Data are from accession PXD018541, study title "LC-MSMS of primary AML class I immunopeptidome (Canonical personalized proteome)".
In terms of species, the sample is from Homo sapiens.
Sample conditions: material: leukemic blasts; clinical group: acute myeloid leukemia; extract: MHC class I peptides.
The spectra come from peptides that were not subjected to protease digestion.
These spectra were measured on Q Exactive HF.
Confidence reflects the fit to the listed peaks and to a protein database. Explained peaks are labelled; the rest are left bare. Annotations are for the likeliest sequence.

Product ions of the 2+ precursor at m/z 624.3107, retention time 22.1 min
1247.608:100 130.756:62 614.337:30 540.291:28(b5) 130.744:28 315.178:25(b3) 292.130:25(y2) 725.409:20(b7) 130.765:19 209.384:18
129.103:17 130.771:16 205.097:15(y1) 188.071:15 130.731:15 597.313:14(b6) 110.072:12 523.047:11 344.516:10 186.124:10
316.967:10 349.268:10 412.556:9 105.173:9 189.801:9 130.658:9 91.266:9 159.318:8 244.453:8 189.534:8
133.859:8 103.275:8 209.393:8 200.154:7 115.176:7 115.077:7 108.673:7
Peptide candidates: {"RSAPQGKGSSSW": 0.99}
Modified residues: none; Elemental formula: C52H82N18O18; Precursor mass error: +1.1 ppm; Share of listed intensity explained: 20%; Backbone bonds with an ion: 6 of 11; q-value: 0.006; Taxon: Homo sapiens; Order not shown by the fragments: R1-A3, P4-Q5, G8-S10